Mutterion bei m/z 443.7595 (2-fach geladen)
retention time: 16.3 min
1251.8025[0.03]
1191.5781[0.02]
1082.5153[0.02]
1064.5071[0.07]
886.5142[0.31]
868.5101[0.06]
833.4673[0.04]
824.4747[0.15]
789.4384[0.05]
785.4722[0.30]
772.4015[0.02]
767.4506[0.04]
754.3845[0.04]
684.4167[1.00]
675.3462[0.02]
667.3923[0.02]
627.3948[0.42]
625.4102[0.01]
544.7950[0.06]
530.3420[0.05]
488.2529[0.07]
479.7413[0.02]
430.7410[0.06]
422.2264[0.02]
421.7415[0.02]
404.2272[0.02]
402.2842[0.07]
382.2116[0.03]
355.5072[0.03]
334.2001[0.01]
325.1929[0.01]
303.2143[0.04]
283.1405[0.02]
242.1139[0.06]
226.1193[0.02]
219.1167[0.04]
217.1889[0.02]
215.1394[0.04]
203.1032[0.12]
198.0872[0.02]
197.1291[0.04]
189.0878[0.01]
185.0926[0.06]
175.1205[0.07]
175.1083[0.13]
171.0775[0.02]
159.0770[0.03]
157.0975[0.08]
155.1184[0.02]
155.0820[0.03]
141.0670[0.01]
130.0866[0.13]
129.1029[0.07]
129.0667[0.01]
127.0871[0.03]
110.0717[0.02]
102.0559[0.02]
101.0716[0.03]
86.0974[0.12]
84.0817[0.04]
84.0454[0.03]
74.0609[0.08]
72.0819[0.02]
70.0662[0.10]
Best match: TTGPQVKR
Reliability: 99%
Other candidates: n/a
Chemical formula: C37H67N13O12 | Monoisotopic mass: 885.5032 Da | Explained intensity: 68% | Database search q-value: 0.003 | From protein: Zinc finger CCCH domain-containing protein 18 (ZC3H18, Q86VM9) | Species: Homo sapiens | Observed mass: 885.504 Da | Residues whose order the peaks leave open: none
Assignments:
175.12	y1
303.21	y2
402.28	y3
530.34	y4
627.39	y5
684.42	y6
785.47	y7
203.10	b2
667.39	y6-NH3
334.20	y6-NH3^2
767.45	y7-H2O
185.09	b2-H2O
242.11	b3-H2O
74.06	a1
175.11	a2
886.51	parent
127.09	internal GP-CO
141.07	internal TG-H2O
155.08	internal GP
159.08	internal TG
226.12	internal PQ
283.14	internal GPQ
382.21	internal GPQV
70.07	imm. P
72.08	imm. V
84.05	imm. Q-NH3
84.08	imm. K-NH3
101.07	imm. Q

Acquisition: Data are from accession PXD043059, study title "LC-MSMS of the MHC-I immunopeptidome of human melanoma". Sample source (organism): Homo sapiens. Recorded for this sample: extract: MHC class I immunoprecipitated peptides. Digestion enzyme: none used. The peptides were measured on orbitrap.